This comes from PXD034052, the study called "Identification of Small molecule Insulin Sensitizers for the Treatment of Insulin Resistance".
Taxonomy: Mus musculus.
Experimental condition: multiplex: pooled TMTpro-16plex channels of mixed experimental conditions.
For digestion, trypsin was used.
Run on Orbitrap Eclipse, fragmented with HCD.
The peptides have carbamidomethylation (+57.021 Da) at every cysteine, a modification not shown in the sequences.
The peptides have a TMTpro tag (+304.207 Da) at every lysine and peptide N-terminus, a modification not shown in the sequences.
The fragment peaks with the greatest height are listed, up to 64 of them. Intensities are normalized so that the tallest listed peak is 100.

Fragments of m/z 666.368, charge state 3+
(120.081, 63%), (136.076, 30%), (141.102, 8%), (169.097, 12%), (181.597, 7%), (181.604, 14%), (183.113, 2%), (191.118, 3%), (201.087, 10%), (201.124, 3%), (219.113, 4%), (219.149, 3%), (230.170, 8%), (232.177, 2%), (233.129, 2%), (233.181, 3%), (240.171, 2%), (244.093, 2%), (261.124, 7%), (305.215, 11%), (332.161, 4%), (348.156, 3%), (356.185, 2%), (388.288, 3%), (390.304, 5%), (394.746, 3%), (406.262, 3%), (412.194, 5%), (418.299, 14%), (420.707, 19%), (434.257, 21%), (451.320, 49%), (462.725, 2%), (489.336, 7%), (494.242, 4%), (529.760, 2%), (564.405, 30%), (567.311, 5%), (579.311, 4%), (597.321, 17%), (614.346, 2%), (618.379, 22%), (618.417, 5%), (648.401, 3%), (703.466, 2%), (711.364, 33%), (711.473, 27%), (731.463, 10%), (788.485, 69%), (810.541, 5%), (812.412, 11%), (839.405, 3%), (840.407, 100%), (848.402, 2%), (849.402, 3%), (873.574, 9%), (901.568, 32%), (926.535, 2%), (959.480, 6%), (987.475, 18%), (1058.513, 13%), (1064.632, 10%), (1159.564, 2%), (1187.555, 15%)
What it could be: {"EYNEFAEVFLK": "99%"}
PTMs: only the fixed ones | Formula: C82[13C]14H143N15[15N]4O26 | Bonds covered: 10 of 10 | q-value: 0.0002 | From protein: Importin-7 (Ipo7, Q9EPL8) | Residues the ladder does not order: none
Peak labels:
(120.081, 63%) "imm F", (136.076, 30%) "imm Y", (141.102, 8%) "?", (169.097, 12%) "?", (181.597, 7%) "?", (181.604, 14%) "?", (183.113, 2%) "?", (191.118, 3%) "int FA-CO", (201.087, 10%) "int AE", (201.124, 3%) "?", (219.113, 4%) "int FA", (219.149, 3%) "?", (230.170, 8%) "?", (232.177, 2%) "?", (233.129, 2%) "?", (233.181, 3%) "?", (240.171, 2%) "?", (244.093, 2%) "int NE", (261.124, 7%) "?", (305.215, 11%) "tag ion", (332.161, 4%) "?", (348.156, 3%) "int EFA", (356.185, 2%) "?", (388.288, 3%) "?", (390.304, 5%) "?", (394.746, 3%) "?", (406.262, 3%) "a1", (412.194, 5%) "?", (418.299, 14%) "?", (420.707, 19%) "?", (434.257, 21%) "b1", (451.320, 49%) "y1", (462.725, 2%) "?", (489.336, 7%) "?", (494.242, 4%) "?", (529.760, 2%) "?", (564.405, 30%) "y2", (567.311, 5%) "?", (579.311, 4%) "b2-H2O", (597.321, 17%) "b2", (614.346, 2%) "?", (618.379, 22%) "?", (618.417, 5%) "?", (648.401, 3%) "?", (703.466, 2%) "?", (711.364, 33%) "b3", (711.473, 27%) "y3", (731.463, 10%) "?", (788.485, 69%) "?", (810.541, 5%) "y4", (812.412, 11%) "a4", (839.405, 3%) "?", (840.407, 100%) "b4", (848.402, 2%) "?", (849.402, 3%) "?", (873.574, 9%) "?", (901.568, 32%) "?", (926.535, 2%) "?", (959.480, 6%) "a5", (987.475, 18%) "b5", (1058.513, 13%) "b6", (1064.632, 10%) "?", (1159.564, 2%) "a7", (1187.555, 15%) "b7"